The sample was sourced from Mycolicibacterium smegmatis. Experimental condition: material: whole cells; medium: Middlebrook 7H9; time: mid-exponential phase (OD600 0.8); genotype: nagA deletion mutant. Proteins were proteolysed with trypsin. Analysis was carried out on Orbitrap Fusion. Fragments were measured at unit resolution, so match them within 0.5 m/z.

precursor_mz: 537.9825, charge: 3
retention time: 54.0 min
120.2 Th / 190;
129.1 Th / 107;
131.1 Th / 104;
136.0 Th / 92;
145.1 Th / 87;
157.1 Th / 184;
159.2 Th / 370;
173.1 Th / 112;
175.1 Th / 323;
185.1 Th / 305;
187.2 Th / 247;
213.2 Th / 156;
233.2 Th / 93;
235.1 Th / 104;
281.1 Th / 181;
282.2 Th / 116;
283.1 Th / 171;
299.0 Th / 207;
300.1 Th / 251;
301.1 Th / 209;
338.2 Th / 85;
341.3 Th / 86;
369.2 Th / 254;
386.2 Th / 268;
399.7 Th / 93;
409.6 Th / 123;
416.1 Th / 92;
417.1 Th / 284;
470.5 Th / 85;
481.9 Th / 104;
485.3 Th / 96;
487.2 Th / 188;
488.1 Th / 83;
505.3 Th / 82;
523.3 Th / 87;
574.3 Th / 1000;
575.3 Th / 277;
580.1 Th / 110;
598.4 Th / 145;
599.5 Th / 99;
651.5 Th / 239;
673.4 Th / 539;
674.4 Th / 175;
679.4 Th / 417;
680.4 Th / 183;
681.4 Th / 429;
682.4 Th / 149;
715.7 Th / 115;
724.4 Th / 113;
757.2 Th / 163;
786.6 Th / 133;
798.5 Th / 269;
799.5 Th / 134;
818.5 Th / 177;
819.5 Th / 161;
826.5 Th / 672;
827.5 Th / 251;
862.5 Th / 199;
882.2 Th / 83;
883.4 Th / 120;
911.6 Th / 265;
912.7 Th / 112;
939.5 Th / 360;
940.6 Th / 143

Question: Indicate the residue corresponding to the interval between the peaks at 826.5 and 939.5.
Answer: The residue matching the gap of 113.0 is leucine or isoleucine (L/I), residue mass 113.1.

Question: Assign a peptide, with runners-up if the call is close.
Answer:
1. VLRPGGVFLVSTPNR (99%)

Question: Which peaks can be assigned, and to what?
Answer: 120.2 imm F, 145.1 y2(2+), 157.1 y1-18, 175.1 y1, 185.1 a2, 213.2 b2, 341.3 a3, 369.2 b3 or y3-17, 386.2 y3, 470.5 b9(2+), 487.2 y4, 488.1 y4+i, 505.3 b5-18 or y14(3+), 523.3 b5, 574.3 y5, 575.3 y5+i, 673.4 y6, 674.4 y6+i, 679.4 b7, 680.4 b7+i, 757.2 y14(2+), 786.6 y7, 826.5 b8, 827.5 b8+i, 939.5 b9, 940.6 b9+i

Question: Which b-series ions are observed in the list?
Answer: b2, b5, b7, b8 and b9.

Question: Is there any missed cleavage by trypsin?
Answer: Count: 0.

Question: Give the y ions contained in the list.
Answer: y1, y2, y3, y4, y5, y6, y7 and y14.

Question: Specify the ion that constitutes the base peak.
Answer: m/z 574.3 corresponds to y5, i.e. the last 5 residues (STPNR), charge 1+.